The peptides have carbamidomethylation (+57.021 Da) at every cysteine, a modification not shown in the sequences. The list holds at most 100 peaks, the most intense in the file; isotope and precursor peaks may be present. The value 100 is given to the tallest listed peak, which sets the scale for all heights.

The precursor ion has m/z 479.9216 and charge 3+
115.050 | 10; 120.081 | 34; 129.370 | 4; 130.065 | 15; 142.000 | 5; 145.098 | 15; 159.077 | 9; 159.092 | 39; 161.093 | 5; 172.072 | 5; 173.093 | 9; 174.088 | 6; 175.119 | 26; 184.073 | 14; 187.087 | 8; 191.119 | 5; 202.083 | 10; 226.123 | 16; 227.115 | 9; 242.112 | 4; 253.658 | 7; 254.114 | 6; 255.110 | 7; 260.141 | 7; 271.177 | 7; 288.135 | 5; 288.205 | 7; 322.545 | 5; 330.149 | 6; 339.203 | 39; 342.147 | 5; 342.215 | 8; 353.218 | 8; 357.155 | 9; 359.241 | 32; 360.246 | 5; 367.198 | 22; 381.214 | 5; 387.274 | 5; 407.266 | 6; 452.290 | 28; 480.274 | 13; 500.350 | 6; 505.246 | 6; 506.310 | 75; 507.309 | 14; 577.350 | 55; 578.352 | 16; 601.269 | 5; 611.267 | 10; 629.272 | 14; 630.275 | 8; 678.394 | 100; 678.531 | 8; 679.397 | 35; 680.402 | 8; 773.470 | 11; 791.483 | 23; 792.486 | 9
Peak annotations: y1 at 175.119 | y2 at 288.205 | y3 at 359.241 | y4 at 506.310 | y4 2+ at 253.658 | y5 at 577.350 | y6 at 678.394 | y7 at 791.483 | b2 at 115.050 | b3 at 202.083 | y2-NH3 at 271.177 | y3-NH3 at 342.215 | y7-H2O at 773.470 | b3-H2O at 184.073 | b4-H2O at 255.110 | b5-H2O at 342.147 | b7-H2O at 629.272 | a3 at 174.088 | internal TA-CO at 145.098 | internal SA at 159.077 | internal TA at 173.093 | internal TW-CO at 260.141 | internal TW at 288.135 | F immonium at 120.081 | W immonium at 159.092 | y3 13C at 360.246 | y4 13C at 507.309 | y5 13C at 578.352 | b7-H2O 13C at 630.275 | y6 13C at 679.397 | y6 13C2 at 680.402 | y7 13C at 792.486
Candidate peptides:
1) GGSASTWLTAFALR (99%)
Mods: none
Theoretical neutral mass: 1436.7412 Da
Bonds covered: 9 of 13
Taxon: Homo sapiens
Precursor neutral mass: 1436.743 Da

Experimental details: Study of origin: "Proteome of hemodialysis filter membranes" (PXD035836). The sample under study is from Homo sapiens. Sample conditions: material: hemodialysis membrane eluate; clinical group: end stage renal disease; treatment: hemodialysis; extract: chaotropic buffer elution; time: day 5; method: Orbitrap Exploris 480 with FAIMS. Protease: trypsin. Fragmentation type: HCD.